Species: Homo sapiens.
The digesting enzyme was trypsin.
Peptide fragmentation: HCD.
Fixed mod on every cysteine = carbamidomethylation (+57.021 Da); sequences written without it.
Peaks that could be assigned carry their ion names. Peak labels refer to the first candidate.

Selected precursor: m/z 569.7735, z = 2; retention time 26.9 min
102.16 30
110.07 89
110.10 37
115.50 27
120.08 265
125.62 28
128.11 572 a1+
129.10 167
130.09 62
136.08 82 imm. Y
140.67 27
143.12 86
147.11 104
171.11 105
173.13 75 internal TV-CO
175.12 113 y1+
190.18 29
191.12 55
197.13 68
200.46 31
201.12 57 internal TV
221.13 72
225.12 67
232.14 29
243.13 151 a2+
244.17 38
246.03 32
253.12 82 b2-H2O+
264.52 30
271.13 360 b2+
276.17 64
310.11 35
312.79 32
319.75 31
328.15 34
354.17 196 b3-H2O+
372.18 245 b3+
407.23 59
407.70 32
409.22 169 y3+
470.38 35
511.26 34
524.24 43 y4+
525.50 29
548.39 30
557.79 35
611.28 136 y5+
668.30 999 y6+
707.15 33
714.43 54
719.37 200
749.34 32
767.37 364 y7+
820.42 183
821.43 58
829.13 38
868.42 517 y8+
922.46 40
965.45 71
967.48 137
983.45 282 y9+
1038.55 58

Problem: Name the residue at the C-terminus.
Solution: R (arginine).

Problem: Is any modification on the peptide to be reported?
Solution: Yes, this peptide has acetylation on the N-terminus.

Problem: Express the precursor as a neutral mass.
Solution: The neutral mass is 1137.532 Da, from (m/z − 1.00728) × 2.

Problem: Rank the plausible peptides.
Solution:
* (ac)-LDTVGSDAYR - 99%

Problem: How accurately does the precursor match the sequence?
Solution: From the calculated m/z, 569.7724, an error of +2.0 ppm follows.

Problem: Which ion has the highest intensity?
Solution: Assignment for m/z 668.30: y6+, i.e. the last 6 residues (GSDAYR), charge 1+.

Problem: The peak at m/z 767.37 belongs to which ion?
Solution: m/z 767.37, ion y7+, the last 7 residues (VGSDAYR), charge 1+.

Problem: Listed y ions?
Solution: y1, y3, y4, y5, y6, y7, y8 and y9.